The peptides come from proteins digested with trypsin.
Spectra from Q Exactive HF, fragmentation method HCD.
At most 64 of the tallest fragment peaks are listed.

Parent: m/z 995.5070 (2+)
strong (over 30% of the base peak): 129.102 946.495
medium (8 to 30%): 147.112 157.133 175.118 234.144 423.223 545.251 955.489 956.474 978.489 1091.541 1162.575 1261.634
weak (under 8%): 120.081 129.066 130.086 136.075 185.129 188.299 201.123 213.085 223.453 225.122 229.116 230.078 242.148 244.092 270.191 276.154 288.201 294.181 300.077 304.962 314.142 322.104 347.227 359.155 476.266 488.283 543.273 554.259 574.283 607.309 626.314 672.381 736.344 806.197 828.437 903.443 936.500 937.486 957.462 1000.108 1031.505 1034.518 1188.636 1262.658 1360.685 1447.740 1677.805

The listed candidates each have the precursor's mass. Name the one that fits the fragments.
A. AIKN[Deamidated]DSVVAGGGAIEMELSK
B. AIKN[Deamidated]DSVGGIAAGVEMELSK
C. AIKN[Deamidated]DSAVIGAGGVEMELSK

Selected: A, AIKN[Deamidated]DSVVAGGGAIEMELSK. Series b and y, matched ions: 16 for A, 13 for B and 11 for C.

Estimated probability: 0.95
Assignments: 129.102 -> y1-H2O, 1162.575 -> y12, 234.144 -> y2, 1261.634 -> y13, 147.112 -> y1, 1091.541 -> y11, 157.133 -> a2, 1677.805 -> y17, 242.148 -> internal GAI, 903.443 -> y18²⁺, 347.227 -> y3, 607.309 -> y5, 736.344 -> y6, 130.086 -> y1-NH3, 1360.685 -> y14, 359.155 -> internal KN[Deamidated]D, 1447.740 -> y15, 543.273 -> b5, 476.266 -> y4, 185.129 -> b2, 1034.518 -> y10, 828.437 -> b8